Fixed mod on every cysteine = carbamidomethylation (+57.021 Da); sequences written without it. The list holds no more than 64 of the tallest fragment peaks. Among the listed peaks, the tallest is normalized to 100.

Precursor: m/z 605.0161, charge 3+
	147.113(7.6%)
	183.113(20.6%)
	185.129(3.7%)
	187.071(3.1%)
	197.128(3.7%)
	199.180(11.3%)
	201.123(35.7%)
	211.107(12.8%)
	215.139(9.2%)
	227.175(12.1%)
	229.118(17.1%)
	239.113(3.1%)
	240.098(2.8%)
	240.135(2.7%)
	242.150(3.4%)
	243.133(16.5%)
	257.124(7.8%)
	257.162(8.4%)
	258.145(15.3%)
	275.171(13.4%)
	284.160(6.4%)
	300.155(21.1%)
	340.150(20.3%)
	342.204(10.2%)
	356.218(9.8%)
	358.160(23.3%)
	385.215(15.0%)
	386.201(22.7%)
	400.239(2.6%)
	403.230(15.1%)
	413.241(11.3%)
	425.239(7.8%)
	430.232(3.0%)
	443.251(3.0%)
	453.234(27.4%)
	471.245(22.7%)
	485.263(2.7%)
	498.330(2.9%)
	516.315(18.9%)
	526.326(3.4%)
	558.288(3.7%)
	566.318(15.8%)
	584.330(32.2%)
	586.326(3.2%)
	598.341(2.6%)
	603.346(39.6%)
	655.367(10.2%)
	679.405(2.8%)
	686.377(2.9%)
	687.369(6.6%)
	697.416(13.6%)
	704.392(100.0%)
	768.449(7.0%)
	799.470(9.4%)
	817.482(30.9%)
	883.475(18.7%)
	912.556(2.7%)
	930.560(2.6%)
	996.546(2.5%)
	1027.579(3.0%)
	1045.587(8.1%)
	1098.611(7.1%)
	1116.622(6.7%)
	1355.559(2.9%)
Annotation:
- y1, 147.113
- y2, 275.171
- y3, 403.230
- y4, 516.315
- y5, 603.346
- y6, 704.392
- y7, 817.482
- y8, 930.560
- y9, 1045.587
- y10, 1116.622
- b2, 229.118
- b3, 358.160
- b4, 471.245
- b5, 584.330
- b6, 697.416
- b7, 768.449
- b8, 883.475
- y2-H2O, 257.162
- y2-NH3, 258.145
- y3-NH3, 386.201
- y6-H2O, 686.377
- y6-NH3, 687.369
- y7-H2O, 799.470
- y7-H2O^2+, 400.239
- y8-H2O, 912.556
- y9-H2O, 1027.579
- y10-H2O, 1098.611
- b2-H2O, 211.107
- b3-H2O, 340.150
- b4-H2O, 453.234
- b5-H2O, 566.318
- b6-H2O, 679.405
- a2, 201.123
- a4, 443.251
- int. LA, 185.129
- int. AD, 187.071
- int. LT-H2O, 197.128
- int. LI-CO, 199.180
- int. LT, 215.139
- int. LI, 227.175
- int. IQ, 242.150
- int. EL, 243.133
- int. QQ, 257.124
- int. LAD, 300.155
- int. VEL, 342.204
- int. ELI, 356.218
- int. ILAD, 413.241
- int. TSIQ, 430.232
Possible identities: {"EVELILADLLTSIQQK": "confident, 99%"}
Modifications: none | Chemical formula: C81H141N19O27 | Calculated monoisotopic mass: 1812.0244 Da | Precursor error: +1.1 ppm | Species: Bdellovibrio bacteriovorus | Neutral mass: 1812.026 Da

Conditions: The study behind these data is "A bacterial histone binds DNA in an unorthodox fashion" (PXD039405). Sample details: organism: Bdellovibrio bacteriovorus; material: cells; extract: whole cell extract; method: Q Exactive, HCD, 120 min gradient. The enzyme used for digestion was trypsin. Precursor fragmentation: HCD.